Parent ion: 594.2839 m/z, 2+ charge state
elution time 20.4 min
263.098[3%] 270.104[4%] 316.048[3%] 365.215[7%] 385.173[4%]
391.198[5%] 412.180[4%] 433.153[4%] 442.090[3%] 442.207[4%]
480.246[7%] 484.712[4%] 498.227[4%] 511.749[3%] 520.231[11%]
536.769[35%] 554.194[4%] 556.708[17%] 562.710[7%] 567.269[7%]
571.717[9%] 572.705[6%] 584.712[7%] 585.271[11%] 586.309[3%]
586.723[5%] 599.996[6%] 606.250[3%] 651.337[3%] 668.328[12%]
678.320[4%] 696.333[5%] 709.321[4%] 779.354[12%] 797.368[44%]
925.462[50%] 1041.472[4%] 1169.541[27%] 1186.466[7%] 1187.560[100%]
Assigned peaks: y3 at 365.215, y4 at 480.246, y5 at 567.269, y6 at 668.328, y7 at 797.368, y8 at 925.462, y9(2+) at 536.769, b2 at 263.098, b3 at 391.198, b4 at 520.231, b7(2+) at 412.180, b9 at 1041.472, y7-H2O at 779.354, p-H2O(2+) at 585.271, p at 1187.560, int. ETSD at 433.153
Best candidate: DFKETSDFAK
Certainty: 0.99
Modified residues: none
Chemical formula: C53H78N12O19
Calculated mass: 1186.5506 Da
Mass error: +2.2 ppm
Share of listed intensity explained: 68%
Backbone bonds with an ion: 8 of 9
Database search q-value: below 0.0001
Protein match: Transcriptional repressor NrdR (nrdR, B8H533)
Organism: Caulobacter vibrioides

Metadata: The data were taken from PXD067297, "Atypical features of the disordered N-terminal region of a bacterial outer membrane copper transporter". Sample from Caulobacter vibrioides NA1000. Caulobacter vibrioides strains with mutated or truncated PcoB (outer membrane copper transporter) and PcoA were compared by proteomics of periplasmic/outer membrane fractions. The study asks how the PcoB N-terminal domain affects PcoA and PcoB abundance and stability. Sample conditions: strain: NA1000; medium: PYE. Proteins were digested with trypsin. The data come from timsTOF Pro.